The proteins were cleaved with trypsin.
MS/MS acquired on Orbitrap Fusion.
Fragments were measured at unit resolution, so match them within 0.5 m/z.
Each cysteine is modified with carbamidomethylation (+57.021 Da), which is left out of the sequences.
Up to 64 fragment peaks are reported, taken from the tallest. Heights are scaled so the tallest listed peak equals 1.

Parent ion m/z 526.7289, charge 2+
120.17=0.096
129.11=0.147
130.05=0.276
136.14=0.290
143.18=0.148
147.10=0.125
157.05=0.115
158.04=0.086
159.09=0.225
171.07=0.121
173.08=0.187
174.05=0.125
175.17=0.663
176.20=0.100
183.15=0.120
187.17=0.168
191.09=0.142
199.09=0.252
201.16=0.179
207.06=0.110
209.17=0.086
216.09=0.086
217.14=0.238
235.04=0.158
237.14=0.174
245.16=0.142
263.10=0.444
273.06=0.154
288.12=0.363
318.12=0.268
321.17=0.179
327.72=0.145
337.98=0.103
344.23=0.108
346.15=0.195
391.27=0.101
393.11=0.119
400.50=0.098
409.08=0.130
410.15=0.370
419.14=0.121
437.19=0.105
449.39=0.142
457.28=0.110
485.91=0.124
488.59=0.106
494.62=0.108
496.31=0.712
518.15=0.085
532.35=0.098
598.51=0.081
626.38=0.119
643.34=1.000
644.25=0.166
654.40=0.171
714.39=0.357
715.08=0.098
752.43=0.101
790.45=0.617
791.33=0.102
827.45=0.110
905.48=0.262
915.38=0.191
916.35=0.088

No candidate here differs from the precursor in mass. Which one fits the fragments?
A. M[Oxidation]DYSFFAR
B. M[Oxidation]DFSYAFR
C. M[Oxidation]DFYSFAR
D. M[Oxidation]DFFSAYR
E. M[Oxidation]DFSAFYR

M[Oxidation]DFFSAYR, choice D. Count of matched b and y ions: 5 for A, 7 for B, 7 for C, 10 for D and 8 for E.

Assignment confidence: confident
Peak assignments: {"Y immonium": 136.14, "y1": 175.17, "a2": 235.04, "b2-H2O": 245.16, "b2": 263.10, "y2-NH3": 321.17, "y3-H2O": 391.27, "b3": 410.15, "y4": 496.31, "y5": 643.34, "y6": 790.45, "y6 isotope": 791.33, "y7": 905.48}